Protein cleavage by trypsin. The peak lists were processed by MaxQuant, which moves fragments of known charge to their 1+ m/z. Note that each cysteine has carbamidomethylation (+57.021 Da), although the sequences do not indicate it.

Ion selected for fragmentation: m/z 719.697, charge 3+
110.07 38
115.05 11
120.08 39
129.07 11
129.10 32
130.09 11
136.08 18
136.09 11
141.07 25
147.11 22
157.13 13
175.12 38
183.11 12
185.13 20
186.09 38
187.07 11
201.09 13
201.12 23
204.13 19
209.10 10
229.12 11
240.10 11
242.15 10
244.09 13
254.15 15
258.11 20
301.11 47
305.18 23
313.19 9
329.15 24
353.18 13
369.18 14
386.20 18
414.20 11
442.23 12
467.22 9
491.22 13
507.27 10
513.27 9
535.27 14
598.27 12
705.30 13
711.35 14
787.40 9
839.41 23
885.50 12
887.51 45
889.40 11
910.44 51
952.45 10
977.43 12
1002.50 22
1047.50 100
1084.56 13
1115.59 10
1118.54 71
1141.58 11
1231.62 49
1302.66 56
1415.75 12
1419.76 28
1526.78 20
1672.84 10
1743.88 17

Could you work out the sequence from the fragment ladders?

The precursor's neutral mass is 2156.069 Da, given m/z 719.697 and charge 3+.

Start at 19.018 (water plus a proton) and follow the y series from the C-terminus:
y1 175.12: +156.10 = R
y3 467.22: +292.10 = a gap that may be E + Y (this step gives no order)
y4 598.27: +131.05 = M
y5 711.35: +113.08 = L/I
y6 839.41: +128.06 = Q
y7 910.44: +71.03 = A
y8 1047.50: +137.06 = H
y9 1118.54: +71.04 = A
y10 1231.62: +113.08 = L/I
y11 1302.66: +71.04 = A
y12 1415.75: +113.09 = L/I
y14 1672.84: +257.09 = a gap that may be C(+57.02) + P, or E + Q (this step gives no order)
y15 1743.88: +71.04 = A
Subtract the last y ion from the whole peptide (MH+): 413.20 = a gap of unknown composition

b ions: N-terminus first, starting mass one proton (1.007):
b? 115.05: +114.04 = possibly N, or G + G
b? 186.09: +71.04 = A
b? 301.11: +115.02 = D
b? 414.20: +113.09 = L/I

So far the sequence reads (114.04 Da)ADLA(257.09 Da)LALAHAQLM(292.10 Da)R, with masses in place of the unread parts. Each L may be isoleucine.

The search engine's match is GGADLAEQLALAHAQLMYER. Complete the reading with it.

114.04 = GG (calculated 114.043)
257.09 = EQ (calculated 257.101)
292.10 = YE (calculated 292.106)
Calculated mass 2156.068 Da; observed 2156.069 Da.

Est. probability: 0.99
Ions assigned: 175.12 y1 | 467.22 y3 | 598.27 y4 | 711.35 y5 | 839.41 y6 | 910.44 y7 | 1047.50 y8 | 1118.54 y9 | 1231.62 y10 | 1302.66 y11 | 1415.75 y12 | 1672.84 y14 | 1743.88 y15 | 115.05 b2 | 186.09 b3 | 301.11 b4 | 414.20 b5 | 1526.78 y13-NH3 | 386.20 a5 | 129.07 internal GA | 157.13 internal LA-CO | 185.13 internal LA | 187.07 internal AD | 201.09 internal AE | 201.12 internal DL-CO | 209.10 internal AH | 229.12 internal DL | 240.10 internal EQ-H2O | 242.15 internal QL | 244.09 internal GAD | 258.11 internal EQ | 313.19 internal QLA | 329.15 internal AEQ | 442.23 internal LAEQ | 110.07 imm(H) | 136.08 imm(Y)